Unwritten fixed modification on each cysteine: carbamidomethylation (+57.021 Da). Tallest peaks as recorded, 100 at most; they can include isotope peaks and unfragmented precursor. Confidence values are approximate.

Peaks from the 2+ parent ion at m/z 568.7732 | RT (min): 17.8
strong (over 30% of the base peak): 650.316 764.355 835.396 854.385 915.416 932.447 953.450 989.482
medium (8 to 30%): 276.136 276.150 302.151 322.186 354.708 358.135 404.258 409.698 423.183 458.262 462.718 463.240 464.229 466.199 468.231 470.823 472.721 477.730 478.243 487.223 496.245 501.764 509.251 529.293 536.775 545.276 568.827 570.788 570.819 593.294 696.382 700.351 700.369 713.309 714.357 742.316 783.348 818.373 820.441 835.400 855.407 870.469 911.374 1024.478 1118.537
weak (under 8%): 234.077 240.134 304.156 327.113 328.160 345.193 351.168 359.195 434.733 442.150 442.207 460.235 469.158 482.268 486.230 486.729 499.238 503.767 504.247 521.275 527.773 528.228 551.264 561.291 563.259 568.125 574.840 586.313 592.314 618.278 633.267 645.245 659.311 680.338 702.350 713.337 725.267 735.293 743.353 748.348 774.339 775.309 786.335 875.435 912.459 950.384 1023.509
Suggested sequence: FGPANGAVM(ox)EK
Confidence: 0.99
Bonds covered: 8 of 10
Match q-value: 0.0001
Protein: Isoleucine--tRNA ligase (ileS, Q9AAA5)
Protein positions: 410-420
Protein's organism: Caulobacter vibrioides
Order not fixed by the main ion series: A7-V8, E10-K11
Peak annotations: 276.150 [y2], 302.151 [b3], 423.183 [y3], 458.262 [y4-CH4SO], 486.230 [y10-H2O++], 486.729 [y10-H2O++ 13C], 487.223 [b5], 504.247 [y4-H2O], 529.293 [y5-CH4SO], 536.775 [precursor-CH4SO++], 586.313 [y6-CH4SO], 593.294 [y5], 650.316 [y6], 714.357 [b8], 764.355 [y7], 818.373 [y8-NH3], 835.396 [y8], 915.416 [y9-NH3], 932.447 [y9], 989.482 [y10]

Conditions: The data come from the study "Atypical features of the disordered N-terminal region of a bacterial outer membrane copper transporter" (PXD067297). The sample analysed here came from Caulobacter vibrioides NA1000. Conditions of this sample: strain: NA1000; medium: PYE. The sample was digested using trypsin. Mass spectrometer used: timsTOF Pro.